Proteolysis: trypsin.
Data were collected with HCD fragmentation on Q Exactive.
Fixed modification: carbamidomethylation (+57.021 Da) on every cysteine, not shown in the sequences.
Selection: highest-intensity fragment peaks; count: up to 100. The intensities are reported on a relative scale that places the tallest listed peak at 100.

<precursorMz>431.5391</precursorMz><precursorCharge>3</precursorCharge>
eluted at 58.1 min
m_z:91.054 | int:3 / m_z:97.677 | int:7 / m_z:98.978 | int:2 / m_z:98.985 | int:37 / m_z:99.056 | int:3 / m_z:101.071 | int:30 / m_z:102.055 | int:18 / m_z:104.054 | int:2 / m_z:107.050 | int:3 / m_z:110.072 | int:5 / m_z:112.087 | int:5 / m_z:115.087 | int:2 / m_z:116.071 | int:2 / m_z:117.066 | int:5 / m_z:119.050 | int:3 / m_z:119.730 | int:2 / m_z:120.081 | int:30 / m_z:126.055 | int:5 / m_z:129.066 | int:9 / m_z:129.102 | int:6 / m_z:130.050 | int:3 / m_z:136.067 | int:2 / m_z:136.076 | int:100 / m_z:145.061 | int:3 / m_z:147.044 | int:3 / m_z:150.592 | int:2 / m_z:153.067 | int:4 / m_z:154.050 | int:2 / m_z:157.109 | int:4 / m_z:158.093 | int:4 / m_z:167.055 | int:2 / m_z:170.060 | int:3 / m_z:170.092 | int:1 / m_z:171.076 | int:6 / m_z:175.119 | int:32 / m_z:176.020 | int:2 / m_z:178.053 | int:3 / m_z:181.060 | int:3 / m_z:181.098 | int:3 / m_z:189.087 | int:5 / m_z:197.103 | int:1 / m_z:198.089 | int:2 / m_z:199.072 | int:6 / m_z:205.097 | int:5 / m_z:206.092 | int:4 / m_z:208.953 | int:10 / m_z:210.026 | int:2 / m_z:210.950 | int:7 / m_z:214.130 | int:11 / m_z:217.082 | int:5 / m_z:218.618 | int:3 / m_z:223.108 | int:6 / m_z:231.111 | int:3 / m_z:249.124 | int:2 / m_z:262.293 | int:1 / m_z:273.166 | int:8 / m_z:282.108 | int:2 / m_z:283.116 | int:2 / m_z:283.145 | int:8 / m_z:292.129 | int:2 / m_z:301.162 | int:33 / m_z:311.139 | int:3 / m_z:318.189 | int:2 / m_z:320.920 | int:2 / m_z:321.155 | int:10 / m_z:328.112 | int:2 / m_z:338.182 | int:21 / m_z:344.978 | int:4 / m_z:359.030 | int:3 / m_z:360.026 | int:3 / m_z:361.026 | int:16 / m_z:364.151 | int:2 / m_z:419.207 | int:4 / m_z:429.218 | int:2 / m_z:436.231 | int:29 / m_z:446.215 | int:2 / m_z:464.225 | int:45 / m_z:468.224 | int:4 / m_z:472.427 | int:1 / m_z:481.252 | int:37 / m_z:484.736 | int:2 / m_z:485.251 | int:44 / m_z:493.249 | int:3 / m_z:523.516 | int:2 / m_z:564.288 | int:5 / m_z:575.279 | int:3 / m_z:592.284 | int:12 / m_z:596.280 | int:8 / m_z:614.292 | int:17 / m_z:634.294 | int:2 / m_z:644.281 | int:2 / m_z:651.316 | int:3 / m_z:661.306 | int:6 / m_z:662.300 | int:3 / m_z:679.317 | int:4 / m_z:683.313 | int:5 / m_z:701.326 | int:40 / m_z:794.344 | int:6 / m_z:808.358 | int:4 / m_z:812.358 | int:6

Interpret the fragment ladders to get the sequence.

Precursor: m/z 431.5391; charge: 3+; neutral mass: 1291.595 Da.

We read the y series from the C-terminus, starting from water plus a proton (19.018):
y1 175.119: +156.101 = R
y2 338.182: +163.063 = Y
y3 485.251: +147.069 = F
y4 614.292: +129.041 = E
y5 701.326: +87.034 = S
From the last y ion to the intact peptide (MH+): 591.28 = a gap, not read here

b ladder, starting at 1.007 for a proton, read from the N-terminus:
b2 214.130: +213.123 = a gap that fits G + R, or N + V (order open)
b3 301.162: +87.032 = S
b4 464.225: +163.063 = Y
b5 592.284: +128.059 = Q
b6 679.317: +87.033 = S
b7 808.358: +129.041 = E
MH+ - H2O - last b ion: 466.23 = a gap, not read here

Sequence with mass gaps: [213.123]SYQSEFYR.

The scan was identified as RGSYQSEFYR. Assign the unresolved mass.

The gap of 213.123 is RG, calculated 213.123.
Whole peptide: calculated 1291.595 Da, measured 1291.595.

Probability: 99%
Annotated peaks:
b2-NH3++	99.056
imm. Q	101.071
imm. E	102.055
imm. R-NH3	112.087
int. GS-CO	117.066
imm. F	120.081
imm. Y	136.076
int. GS	145.061
y1-H2O	157.109
y1-NH3	158.093
y1	175.119
int. SE-CO	189.087
b2-NH3	197.103
int. SE-H2O	199.072
b2	214.130
int. SE	217.082
a3	273.166
int. FY-CO	283.145
int. YQ	292.129
b3	301.162
int. FY	311.139
y2-NH3	321.155
y2	338.182
int. SEF	364.151
a4	436.231
b4-H2O	446.215
b4	464.225
y3-NH3	468.224
y3	485.251
a5	564.288
b5	592.284
y4-H2O	596.280
y4	614.292
b6-H2O	661.306
b6	679.317
y5-H2O	683.313
y5	701.326
b7	808.358
y6-NH3	812.358